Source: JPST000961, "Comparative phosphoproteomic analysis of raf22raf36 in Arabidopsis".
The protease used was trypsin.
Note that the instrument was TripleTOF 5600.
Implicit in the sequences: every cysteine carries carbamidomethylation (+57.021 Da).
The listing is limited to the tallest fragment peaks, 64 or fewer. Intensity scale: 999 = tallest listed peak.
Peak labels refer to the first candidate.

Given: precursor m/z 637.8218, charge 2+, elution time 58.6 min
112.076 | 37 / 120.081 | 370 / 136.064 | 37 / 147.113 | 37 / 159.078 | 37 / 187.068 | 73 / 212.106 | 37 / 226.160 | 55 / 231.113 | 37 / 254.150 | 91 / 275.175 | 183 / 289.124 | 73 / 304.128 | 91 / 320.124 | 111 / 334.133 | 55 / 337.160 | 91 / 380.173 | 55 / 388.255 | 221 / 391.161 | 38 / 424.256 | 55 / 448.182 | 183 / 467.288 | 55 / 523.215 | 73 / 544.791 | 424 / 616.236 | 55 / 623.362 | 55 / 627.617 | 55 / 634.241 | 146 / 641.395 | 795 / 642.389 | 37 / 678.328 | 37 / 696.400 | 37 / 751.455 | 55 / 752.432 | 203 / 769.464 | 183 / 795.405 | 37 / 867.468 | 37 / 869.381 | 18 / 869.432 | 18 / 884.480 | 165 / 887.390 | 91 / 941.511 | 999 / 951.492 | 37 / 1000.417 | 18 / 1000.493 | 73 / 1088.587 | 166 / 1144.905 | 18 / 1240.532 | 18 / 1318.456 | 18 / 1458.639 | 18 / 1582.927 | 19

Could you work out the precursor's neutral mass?
1273.629 Da, i.e. (m/z − 1.00728) × 2.

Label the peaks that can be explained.
147.113 y_1 +K, 275.175 y_3 +GA, 388.255 y_4 +L, 641.395 y_7 +PGV, 769.464 y_8 +Q, 884.480 y_9 +D, 941.511 y_10 +G, 1088.587 y_11 +F, 544.791 y_11^2, 187.068 b_2 +DA, 391.161 b_4 +FG, 634.241 b_6 +DQ, 887.390 b_9 +PGV, 1000.493 b_10 +L, 752.432 y_8-NH3, 867.468 y_9-NH3, 616.236 b_6-H2O, 869.381 b_9-H2O, 159.078 a_2, 254.150 internal-PGV, 320.124 internal-FGD, 424.256 internal-PGVLG, 448.182 internal-FGDQ, 120.081 imm. F

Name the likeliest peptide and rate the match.
DAFGDQPGVLGAK
Match confidence: 99%
Alternative assignments: none in contention